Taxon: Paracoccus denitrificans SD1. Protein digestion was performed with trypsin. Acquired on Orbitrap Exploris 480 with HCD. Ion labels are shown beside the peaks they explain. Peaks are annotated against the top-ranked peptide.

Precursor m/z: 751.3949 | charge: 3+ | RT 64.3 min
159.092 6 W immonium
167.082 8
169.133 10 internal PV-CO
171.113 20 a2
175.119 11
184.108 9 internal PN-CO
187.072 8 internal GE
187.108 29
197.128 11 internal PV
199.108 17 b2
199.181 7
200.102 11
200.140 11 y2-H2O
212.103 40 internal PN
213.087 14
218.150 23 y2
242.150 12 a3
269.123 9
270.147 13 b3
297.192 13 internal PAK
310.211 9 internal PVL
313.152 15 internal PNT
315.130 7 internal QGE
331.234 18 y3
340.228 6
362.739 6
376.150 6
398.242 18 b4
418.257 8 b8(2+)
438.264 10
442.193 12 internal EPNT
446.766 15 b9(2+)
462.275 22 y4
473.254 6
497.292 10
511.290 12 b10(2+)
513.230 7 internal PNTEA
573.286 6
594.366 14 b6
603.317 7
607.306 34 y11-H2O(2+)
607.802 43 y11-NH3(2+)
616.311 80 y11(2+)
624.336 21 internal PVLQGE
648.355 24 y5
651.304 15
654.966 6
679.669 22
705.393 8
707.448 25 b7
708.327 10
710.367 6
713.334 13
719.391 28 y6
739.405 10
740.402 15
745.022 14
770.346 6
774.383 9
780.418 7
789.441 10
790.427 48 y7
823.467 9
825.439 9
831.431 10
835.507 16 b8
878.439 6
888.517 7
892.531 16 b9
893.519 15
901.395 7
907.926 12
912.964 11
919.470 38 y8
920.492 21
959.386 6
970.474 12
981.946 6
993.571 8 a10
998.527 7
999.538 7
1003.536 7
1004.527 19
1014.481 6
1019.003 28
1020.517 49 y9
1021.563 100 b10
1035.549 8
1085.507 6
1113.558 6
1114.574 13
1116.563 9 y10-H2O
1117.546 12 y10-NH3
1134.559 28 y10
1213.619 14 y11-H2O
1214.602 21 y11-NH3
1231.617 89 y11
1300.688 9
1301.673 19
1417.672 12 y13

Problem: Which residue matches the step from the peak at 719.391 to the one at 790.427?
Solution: Gap: 71.036 | Match: alanine (A) | Residue mass: 71.037

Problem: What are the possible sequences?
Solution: TPAKPVLQGEPNTEAAWMLAK [99%]

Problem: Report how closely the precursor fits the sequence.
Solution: With a calculated m/z of 751.3963, the error comes to -1.9 ppm.

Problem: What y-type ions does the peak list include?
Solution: y2, y3, y4, y5, y6, y7, y8, y9, y10, y11 and y13.

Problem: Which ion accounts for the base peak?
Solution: The annotation at m/z 1021.563 is b10, which stands for the first 10 residues (TPAKPVLQGE), charge 1+.